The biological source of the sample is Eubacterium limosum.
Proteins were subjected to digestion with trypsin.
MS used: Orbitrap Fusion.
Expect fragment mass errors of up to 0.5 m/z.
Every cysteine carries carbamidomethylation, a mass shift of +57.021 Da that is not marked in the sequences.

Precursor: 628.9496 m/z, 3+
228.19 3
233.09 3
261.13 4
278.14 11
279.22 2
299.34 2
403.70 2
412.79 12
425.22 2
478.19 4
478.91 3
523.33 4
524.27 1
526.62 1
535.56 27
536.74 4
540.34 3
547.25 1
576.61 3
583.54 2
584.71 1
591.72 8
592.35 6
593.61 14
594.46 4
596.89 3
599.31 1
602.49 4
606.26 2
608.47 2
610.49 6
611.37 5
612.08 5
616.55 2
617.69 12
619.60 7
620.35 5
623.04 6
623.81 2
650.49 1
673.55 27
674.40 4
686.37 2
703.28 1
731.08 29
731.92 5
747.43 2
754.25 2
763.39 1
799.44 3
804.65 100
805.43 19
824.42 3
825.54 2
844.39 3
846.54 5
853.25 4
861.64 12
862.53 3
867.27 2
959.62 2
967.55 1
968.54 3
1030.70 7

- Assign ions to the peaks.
  m/z 228.19: y(2)-H2O+
m/z 261.13: b(2)-NH3+
m/z 278.14: b(2)+
m/z 412.79: y(7)++
m/z 425.22: b(3)+
m/z 478.19: y(8)++
m/z 535.56: y(9)++
m/z 540.34: b(4)+
m/z 591.72: y(10)++
m/z 673.55: y(11)++
m/z 731.08: y(12)++
m/z 804.65: y(13)++
m/z 824.42: y(7)+
m/z 861.64: y(14)++

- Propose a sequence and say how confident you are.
  YNFDYLNMPQEHSAR, 0.99

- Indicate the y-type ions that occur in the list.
  y7, y8, y9, y10, y11, y12, y13 and y14.

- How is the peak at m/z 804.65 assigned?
  Assignment for m/z 804.65: y(13)++, i.e. the last 13 residues (FDYLNMPQEHSAR), charge 2+.

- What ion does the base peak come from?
  The identity of the m/z 804.65 peak is y(13)++: the last 13 residues (FDYLNMPQEHSAR), charge 2+.

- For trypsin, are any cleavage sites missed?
  Zero missed sites.